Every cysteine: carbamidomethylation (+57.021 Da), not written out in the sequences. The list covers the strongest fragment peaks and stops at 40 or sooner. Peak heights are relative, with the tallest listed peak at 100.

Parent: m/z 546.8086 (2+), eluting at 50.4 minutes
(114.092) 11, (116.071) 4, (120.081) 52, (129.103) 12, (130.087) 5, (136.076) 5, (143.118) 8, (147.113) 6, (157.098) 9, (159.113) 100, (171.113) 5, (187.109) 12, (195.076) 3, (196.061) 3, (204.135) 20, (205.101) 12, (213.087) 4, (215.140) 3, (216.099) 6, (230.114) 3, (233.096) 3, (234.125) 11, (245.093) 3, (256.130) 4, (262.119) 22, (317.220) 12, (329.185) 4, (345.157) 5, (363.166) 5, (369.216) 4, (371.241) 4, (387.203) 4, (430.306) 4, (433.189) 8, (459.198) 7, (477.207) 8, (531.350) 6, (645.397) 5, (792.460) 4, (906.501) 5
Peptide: SVNFNTLIGK, 99%
Elemental formula: C49H81N13O15
Monoisotopic mass: 1091.5975 Da
Explained intensity: 75%
Precursor neutral mass: 1091.603 Da
Annotation:
| m/z | ion |
|---|---|
| 147.11 | y1 |
| 204.14 | y2 |
| 317.22 | y3 |
| 430.31 | y4 |
| 531.35 | y5 |
| 645.40 | y6 |
| 792.46 | y7 |
| 906.50 | y8 |
| 187.11 | b2 |
| 129.10 | y1-H2O |
| 130.09 | y1-NH3 |
| 159.11 | a2 |
| 143.12 | internal-IG-CO |
| 171.11 | internal-IG |
| 215.14 | internal-TL |
| 216.10 | internal-NT |
| 234.13 | internal-NF-CO |
| 262.12 | internal-NF |
| 329.19 | internal-NTL |
| 345.16 | internal-FNT-H2O |
| 363.17 | internal-FNT |
| 120.08 | imm(F) |

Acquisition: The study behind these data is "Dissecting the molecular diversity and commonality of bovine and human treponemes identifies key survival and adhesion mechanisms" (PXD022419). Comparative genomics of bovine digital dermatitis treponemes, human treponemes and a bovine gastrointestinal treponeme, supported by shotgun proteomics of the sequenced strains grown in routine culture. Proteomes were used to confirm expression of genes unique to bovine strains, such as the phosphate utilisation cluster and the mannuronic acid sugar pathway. Conditions of this sample: material: cell pellet. Peptides were produced with trypsin as the protease. Acquisition instrument: Q Exactive.